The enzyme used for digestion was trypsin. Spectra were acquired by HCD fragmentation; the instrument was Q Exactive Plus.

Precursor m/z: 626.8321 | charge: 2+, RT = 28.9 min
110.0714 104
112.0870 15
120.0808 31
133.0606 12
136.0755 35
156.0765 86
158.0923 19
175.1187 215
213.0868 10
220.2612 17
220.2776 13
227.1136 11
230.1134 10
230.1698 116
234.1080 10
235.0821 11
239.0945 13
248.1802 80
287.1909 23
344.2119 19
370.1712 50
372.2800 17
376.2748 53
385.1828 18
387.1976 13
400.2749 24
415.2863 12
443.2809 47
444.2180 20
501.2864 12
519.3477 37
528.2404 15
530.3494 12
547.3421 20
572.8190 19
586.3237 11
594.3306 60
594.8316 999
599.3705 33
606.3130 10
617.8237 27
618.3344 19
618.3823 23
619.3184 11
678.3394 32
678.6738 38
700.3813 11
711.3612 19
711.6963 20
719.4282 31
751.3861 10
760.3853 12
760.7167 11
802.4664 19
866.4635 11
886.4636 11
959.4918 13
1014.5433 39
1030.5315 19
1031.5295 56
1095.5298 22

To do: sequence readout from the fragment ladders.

The precursor, m/z 626.8321 with charge state 2+, has neutral mass 1251.650 Da.

The b ladder begins at 1.007 (a proton) and is read from the N-terminus:
b1 287.1909: +286.1836 = G with the terminal +229.16
b2 400.2749: +113.0840 = L/I
b3 547.3421: +147.0672 = F
b4 618.3823: +71.0402 = A
b5 719.4282: +101.0459 = T
b6 866.4635: +147.0353 = M(+15.99)
Taking water and the last b ion from MH+ leaves 368.18 = a stretch that the mass alone does not identify

These steps get as far as [TMT6plex]-GLFATM[Oxidation]{368.18}, leaving the gaps open. I and L are not distinguished.

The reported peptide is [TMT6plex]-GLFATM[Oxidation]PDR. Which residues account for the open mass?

368.18: PDR, 368.181 by calculation
Peptide mass: 1251.648 Da (calculated).

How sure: 99%
Peak assignments:
m/z 112.0870: Imm-R-NH3
m/z 120.0808: Imm-F
m/z 158.0923: y1-NH3+
m/z 175.1187: y1+
m/z 230.1698: whole tag
m/z 287.1909: b1+
m/z 370.1712: y3-NH3+
m/z 372.2800: a2+
m/z 387.1976: y3+
m/z 400.2749: b2+
m/z 519.3477: a3+
m/z 547.3421: b3+
m/z 594.8316: parent-CH4SO++
m/z 617.8237: parent-H2O++
m/z 618.3823: b4+
m/z 719.4282: b5+
m/z 802.4664: b6-CH4SO+
m/z 866.4635: b6+
m/z 1014.5433: b8-CH4SO+